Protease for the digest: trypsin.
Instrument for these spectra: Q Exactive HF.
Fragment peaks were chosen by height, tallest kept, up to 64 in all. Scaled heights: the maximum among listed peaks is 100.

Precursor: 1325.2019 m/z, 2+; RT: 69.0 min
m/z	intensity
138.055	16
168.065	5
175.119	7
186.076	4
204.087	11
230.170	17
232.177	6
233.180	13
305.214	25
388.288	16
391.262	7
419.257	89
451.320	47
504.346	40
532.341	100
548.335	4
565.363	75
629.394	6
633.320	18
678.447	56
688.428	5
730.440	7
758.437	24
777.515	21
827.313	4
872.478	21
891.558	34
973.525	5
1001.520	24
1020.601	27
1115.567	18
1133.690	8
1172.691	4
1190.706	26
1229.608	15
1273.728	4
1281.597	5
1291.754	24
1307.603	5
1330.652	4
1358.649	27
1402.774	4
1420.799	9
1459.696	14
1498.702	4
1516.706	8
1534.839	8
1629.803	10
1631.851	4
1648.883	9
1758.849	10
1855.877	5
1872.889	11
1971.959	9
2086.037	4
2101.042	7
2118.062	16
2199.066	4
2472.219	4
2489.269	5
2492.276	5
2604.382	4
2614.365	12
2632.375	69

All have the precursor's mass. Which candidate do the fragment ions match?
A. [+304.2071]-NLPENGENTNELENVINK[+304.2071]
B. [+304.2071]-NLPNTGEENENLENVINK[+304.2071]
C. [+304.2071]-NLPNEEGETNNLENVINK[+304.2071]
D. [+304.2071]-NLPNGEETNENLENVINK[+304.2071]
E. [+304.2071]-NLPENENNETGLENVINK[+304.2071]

E, sequence [+304.2071]-NLPENENNETGLENVINK[+304.2071].

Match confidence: 99%
Peak labels:
- cleaved tag, 305.214
- a1+, 391.262
- b1+, 419.257
- y1+, 451.320
- a2+, 504.346
- b2+, 532.341
- y2-NH3+, 548.335
- y2+, 565.363
- b3+, 629.394
- y3+, 678.447
- a4+, 730.440
- b4+, 758.437
- y4+, 777.515
- b5+, 872.478
- y5+, 891.558
- a6+, 973.525
- b6+, 1001.520
- y6+, 1020.601
- b7+, 1115.567
- y7+, 1133.690
- y8-H2O+, 1172.691
- y8+, 1190.706
- b8+, 1229.608
- y9+, 1291.754
- a9+, 1330.652
- b9+, 1358.649
- y10-H2O+, 1402.774
- y10+, 1420.799
- b10+, 1459.696
- b11-H2O+, 1498.702
- b11+, 1516.706
- y11+, 1534.839
- b12+, 1629.803
- y12-NH3+, 1631.851
- y12+, 1648.883
- b13+, 1758.849
- b14-NH3+, 1855.877
- b14+, 1872.889
- b15+, 1971.959
- y16-NH3+, 2101.042
- y16+, 2118.062
- b17+, 2199.066